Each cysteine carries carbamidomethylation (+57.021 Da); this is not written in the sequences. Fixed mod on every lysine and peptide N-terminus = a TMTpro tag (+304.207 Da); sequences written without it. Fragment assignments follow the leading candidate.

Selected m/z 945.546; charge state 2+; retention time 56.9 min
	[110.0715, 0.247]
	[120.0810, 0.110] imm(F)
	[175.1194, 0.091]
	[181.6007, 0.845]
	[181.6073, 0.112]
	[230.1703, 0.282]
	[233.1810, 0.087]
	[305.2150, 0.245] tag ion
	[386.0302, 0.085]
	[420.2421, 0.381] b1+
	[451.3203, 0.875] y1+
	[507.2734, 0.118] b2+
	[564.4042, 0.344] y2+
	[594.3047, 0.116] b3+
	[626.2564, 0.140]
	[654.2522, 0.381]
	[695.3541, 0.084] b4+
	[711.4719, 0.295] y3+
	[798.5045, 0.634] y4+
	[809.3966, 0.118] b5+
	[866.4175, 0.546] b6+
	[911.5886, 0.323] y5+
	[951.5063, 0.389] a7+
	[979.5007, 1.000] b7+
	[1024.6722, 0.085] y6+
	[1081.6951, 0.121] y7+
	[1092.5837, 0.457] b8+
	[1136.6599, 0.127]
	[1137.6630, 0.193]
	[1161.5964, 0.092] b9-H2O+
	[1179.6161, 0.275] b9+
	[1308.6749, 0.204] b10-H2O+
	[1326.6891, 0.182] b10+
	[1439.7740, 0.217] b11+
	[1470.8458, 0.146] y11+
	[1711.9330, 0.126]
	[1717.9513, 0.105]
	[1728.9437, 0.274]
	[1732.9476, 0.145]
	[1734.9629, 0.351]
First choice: DSSTNGLISFIK
Confidence: 99%
PTMs: only the fixed ones
Molecular formula: C72[13C]14H142N16[15N]4O26
Calculated monoisotopic mass: 1889.0755 Da
Bonds covered: 11 of 11
Source protein: Glucose-6-phosphate isomerase (Gpi, P06745)
Location: 539-550
Taxon: Mus musculus
Precursor neutral mass: 1889.077 Da
Peptide ends: one end was not made by the enzyme
Order taken from the database: none

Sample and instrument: The sample was obtained from Mus musculus. Recorded for this sample: multiplex: pooled TMTpro-16plex channels of mixed experimental conditions. For digestion, trypsin was used. Instrument = Orbitrap Eclipse; fragmentation = HCD.